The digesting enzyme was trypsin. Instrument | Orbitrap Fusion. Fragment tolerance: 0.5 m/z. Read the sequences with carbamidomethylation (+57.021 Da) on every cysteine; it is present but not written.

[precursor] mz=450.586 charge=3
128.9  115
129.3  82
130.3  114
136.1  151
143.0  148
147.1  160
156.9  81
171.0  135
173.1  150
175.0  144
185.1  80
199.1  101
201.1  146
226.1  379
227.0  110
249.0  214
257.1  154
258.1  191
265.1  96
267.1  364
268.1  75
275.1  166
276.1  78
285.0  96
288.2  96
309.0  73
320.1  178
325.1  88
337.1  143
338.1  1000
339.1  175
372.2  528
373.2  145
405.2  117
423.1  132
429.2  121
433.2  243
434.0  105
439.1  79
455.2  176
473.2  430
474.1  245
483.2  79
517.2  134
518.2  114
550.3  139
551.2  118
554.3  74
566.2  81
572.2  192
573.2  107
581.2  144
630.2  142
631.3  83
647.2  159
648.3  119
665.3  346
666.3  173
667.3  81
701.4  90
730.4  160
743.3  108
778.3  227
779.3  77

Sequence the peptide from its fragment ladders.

Neutral precursor mass: 1348.736 Da, from m/z 450.586 at charge 3+.

Beginning at water plus a proton (19.018), read the y ions from the C-terminus:
y1 147.1: +128.1 = K/Q
y2 275.1: +128.0 = K/Q
y3 372.2: +97.1 = P
y4 473.2: +101.0 = T
y5 572.2: +99.0 = V
The last y ion falls 777.5 short of MH+, which corresponds to unidentified residues

b series | from N-terminus | start H+ (1.007):
b2 267.1: +266.1 = a gap consistent with E + H
b3 338.1: +71.0 = A
b5 550.3: +212.2 = a gap consistent with D + P, or L/I + V
b6 665.3: +115.0 = D
b7 778.3: +113.0 = L/I

Reading, N- to C-terminus: <gap 266.1>A<gap 212.2>DLVTP(K/Q)(K/Q) (unresolved stretches are given as masses). L is written for L/I.

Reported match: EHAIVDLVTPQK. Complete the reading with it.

- EH: calculated 266.102, observed 266.1
- IV: calculated 212.152, observed 212.2
Its calculated mass is 1348.735 Da, and the precursor gives 1348.736.

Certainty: almost certain, 99%
Annotation: y1 (147.1); b4(2+) (226.1); b2-H2O (249.0); y2-H2O (257.1); y2-NH3 (258.1); b2 (267.1); y2 (275.1); b3-H2O (320.1); b3 (338.1); y3 (372.2); y3 13C (373.2); b4-H2O (433.2); b8(2+) (439.1); y4-H2O (455.2); y4 (473.2); b5 (550.3); y5-H2O (554.3); y5 (572.2); b6 (665.3); b6 13C (666.3); b7 (778.3); b7 13C (779.3)